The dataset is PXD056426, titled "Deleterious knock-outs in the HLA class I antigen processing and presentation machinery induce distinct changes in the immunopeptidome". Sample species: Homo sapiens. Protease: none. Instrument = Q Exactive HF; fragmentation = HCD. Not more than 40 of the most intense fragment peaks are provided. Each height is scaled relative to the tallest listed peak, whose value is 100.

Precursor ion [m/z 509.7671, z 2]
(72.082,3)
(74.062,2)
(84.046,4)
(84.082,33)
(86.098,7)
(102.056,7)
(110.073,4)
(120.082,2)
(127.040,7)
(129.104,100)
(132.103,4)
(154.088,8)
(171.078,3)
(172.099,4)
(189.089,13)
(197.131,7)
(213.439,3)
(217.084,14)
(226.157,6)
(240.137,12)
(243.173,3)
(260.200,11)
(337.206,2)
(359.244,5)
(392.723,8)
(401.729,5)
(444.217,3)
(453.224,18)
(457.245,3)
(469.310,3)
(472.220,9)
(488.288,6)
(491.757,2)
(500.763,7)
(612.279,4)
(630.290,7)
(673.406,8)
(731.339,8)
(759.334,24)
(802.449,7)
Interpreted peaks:
- immonium K-NH3, 84.082
- b2, 217.084
- a2, 189.089
- y6, 673.406
- y7-H2O++, 392.723
- immonium L/I, 86.098
- immonium E, 102.056
- y7, 802.449
- precursor-H2O++, 500.763
- y4, 488.288
- y3, 359.244
- y7++, 401.729
- immonium E-H2O, 84.046
- y1, 132.103
- y8-H2O++, 457.245
- b8++, 444.217
- y6++, 337.206
Putative peptide: SEEGKEARL
Conf.: 0.98
Not ruled out: none close
Mods: none | Calculated mass: 1017.5091 Da | Precursor error: +10.4 ppm | Intensity explained: 35% | Bonds covered: 5 of 8 | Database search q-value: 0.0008 | Source protein: Protein PML (PML, P29590) | Protein's organism: Homo sapiens | Neutral mass: 1017.520 Da